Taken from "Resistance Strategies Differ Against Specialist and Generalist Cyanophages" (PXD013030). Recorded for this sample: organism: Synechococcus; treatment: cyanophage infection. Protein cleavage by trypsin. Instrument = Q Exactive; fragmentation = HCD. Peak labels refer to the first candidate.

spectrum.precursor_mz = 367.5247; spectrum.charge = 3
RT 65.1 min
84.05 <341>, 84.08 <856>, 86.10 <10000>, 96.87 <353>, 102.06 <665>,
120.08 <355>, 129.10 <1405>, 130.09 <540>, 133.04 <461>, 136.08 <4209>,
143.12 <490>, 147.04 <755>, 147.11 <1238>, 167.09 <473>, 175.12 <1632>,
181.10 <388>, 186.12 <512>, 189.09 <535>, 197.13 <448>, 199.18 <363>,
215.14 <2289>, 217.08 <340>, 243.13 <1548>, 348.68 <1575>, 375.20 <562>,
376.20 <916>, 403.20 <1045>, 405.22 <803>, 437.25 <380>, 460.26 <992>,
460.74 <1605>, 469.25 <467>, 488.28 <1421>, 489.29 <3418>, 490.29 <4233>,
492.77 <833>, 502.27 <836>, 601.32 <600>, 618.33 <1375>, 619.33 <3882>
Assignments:
- immonium Q-NH3, 84.05
- immonium L/I, 86.10
- immonium Y, 136.08
- y(1), 175.12
- y(6)^2, 348.68
- y(4), 403.20
- y(7)^2, 405.22
- y(8)-NH3^2, 460.74
- y(8)^2, 469.25
- y(5), 502.27
Possible sequences: {"YQLH[Carbamidomethyl]VGGNR": 0.90}
Mods: carbamidomethylation on H4
Chemical formula: C47H73N17O14
Theoretical neutral mass: 1099.5523 Da
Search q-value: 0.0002
Neutral mass: 1099.552 Da